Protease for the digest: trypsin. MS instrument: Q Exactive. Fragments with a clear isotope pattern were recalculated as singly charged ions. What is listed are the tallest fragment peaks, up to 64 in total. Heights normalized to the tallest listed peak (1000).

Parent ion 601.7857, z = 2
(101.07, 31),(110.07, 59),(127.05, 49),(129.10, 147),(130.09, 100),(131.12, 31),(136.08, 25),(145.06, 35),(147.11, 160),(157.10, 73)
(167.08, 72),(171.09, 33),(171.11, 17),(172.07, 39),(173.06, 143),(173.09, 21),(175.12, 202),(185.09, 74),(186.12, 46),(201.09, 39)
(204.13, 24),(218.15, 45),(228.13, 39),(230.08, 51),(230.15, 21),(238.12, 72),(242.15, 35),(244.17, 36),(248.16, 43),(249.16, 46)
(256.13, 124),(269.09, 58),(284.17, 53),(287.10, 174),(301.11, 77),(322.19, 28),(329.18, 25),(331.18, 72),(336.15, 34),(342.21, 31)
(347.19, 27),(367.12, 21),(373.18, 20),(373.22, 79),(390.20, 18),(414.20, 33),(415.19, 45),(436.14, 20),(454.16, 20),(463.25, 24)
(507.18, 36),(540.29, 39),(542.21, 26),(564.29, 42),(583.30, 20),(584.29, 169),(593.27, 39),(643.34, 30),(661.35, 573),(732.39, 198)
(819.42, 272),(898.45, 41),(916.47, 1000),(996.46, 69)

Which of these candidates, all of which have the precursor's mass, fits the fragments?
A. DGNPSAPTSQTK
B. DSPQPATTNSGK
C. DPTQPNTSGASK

DGNPSAPTSQTK, candidate A.

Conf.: 99%
Peak identities: 101.07 is imm(Q), 129.10 is y_1-H2O, 130.09 is y_1-NH3, 145.06 is a_2, 147.11 is y_1, 157.10 is int. PS-CO, 167.08 is int. PS-H2O, 172.07 is int. GN, 173.06 is b_2, 185.09 is int. PS, 230.15 is y_2-H2O, 248.16 is y_2, 269.09 is b_3-H2O, 287.10 is b_3, 331.18 is y_6^2, 367.12 is b_4-NH3, 414.20 is int. PTSQ, 454.16 is b_5-NH3, 463.25 is y_4, 542.21 is b_6, 564.29 is y_5, 593.27 is prec-NH3^2, 643.34 is y_6-H2O, 661.35 is y_6, 732.39 is y_7, 819.42 is y_8, 898.45 is y_9-H2O, 916.47 is y_9